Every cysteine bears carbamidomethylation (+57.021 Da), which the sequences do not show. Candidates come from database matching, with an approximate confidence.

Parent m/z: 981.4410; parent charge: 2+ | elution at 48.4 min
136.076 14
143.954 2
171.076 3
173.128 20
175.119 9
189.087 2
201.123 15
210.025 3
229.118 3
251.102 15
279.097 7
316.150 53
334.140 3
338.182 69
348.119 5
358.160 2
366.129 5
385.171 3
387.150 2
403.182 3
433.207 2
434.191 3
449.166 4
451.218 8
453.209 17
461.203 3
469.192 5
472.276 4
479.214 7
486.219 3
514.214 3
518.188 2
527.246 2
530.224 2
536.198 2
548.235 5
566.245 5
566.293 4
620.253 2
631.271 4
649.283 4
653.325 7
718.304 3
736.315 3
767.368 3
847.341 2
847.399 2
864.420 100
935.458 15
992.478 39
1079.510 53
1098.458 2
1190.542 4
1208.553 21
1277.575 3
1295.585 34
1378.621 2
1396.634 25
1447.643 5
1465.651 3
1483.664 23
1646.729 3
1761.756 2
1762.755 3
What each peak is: no assignments
Proposed peptides: unidentified
Observed mass: 1960.867 Da

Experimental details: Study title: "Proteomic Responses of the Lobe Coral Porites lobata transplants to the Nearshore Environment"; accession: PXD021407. Sampled organism(s): Porites lobata. Enzyme: trypsin. Acquisition: HCD on Q Exactive.